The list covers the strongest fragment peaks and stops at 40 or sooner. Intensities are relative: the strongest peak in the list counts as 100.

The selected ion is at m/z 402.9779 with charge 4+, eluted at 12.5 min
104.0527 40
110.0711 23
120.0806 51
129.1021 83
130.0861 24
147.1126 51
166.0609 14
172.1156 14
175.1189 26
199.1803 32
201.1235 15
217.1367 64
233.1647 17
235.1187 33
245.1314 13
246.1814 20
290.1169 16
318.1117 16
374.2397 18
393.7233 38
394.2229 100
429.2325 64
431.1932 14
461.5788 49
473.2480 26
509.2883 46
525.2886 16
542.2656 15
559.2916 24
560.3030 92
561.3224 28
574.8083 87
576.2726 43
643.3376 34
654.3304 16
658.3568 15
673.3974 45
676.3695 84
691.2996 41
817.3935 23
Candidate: ILPHMHLVEHARR (0.90)
PTMs: none
Chemical formula: C71H117N25O16S
Explained intensity: 27%
Cleavages seen: 5 of 12
From protein: Peptidase T (pepT, B2UNN9)
Organism: Akkermansia muciniphila
Measured neutral mass: 1607.882 Da
What each peak is:
* 104.0527 = imm. M
* 110.0711 = imm. H
* 175.1189 = y1
* 199.1803 = a2
* 429.2325 = y10^3+
* 461.5788 = y11^3+
* 509.2883 = y8^2+
* 574.8083 = y9^2+
* 643.3376 = y10^2+

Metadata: Derived from Akkermansia muciniphila ATCC BAA-835. Digestion protease: trypsin. Fragmentation: HCD; instrument: Orbitrap Exploris 480.